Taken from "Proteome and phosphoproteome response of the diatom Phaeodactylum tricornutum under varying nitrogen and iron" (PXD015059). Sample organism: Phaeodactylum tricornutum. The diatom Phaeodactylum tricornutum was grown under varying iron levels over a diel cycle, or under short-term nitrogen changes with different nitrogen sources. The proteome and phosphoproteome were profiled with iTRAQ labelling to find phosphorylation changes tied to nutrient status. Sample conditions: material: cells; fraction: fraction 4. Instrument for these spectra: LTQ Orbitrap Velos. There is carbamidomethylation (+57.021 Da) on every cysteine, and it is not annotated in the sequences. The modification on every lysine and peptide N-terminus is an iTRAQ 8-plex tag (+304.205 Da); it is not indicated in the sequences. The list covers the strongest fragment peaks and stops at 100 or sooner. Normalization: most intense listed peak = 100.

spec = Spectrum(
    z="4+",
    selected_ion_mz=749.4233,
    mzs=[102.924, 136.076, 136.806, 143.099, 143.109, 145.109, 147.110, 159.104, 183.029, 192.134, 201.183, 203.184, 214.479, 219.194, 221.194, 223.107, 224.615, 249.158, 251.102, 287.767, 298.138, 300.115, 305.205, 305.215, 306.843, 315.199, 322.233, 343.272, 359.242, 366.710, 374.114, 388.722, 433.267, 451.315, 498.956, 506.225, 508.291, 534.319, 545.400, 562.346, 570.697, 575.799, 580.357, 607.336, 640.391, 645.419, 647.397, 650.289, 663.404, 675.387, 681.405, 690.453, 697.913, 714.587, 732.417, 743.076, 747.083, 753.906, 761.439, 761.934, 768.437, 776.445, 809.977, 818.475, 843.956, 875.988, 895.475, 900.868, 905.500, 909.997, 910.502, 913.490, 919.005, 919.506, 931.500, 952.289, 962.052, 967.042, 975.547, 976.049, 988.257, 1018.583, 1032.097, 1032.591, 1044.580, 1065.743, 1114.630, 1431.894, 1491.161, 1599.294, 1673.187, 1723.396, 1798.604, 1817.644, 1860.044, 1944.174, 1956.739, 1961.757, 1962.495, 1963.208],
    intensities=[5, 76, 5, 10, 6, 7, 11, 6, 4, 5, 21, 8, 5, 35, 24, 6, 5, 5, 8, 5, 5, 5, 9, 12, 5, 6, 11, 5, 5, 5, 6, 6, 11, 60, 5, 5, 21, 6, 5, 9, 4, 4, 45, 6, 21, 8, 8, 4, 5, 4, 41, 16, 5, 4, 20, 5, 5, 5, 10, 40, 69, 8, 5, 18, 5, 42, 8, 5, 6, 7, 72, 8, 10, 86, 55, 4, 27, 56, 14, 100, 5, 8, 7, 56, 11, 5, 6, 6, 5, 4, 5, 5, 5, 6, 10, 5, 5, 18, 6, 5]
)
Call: QTIEAKNEIDSLIYSTEK
How sure: 99%
Could also be: -
Chemical formula: C111[13C]21H220N31[15N]3O43 | Theoretical neutral mass: 2993.6689 Da | Precursor mass error: -1.6 ppm | Cleavages seen: 15 of 17 | Residues whose order the peaks leave open: A5-K6, N7-E8
Peak annotations:
136.076  Imm-Y
223.107  int YS-CO
251.102  int YS
305.215  whole tag
433.267  b1+
451.315  y1+
534.319  b2+
562.346  y2-H2O+
580.357  y2+
640.391  b6++
647.397  b3+
663.404  y3-H2O+
681.405  y3+
761.934  b8++
768.437  y4+
776.445  b4+
818.475  b9++
875.988  b10++
910.502  b11-H2O++
913.490  y5-H2O+
919.506  b11++
931.500  y5+
967.042  b12-H2O++
976.049  b12++
1032.591  b13++
1044.580  y6+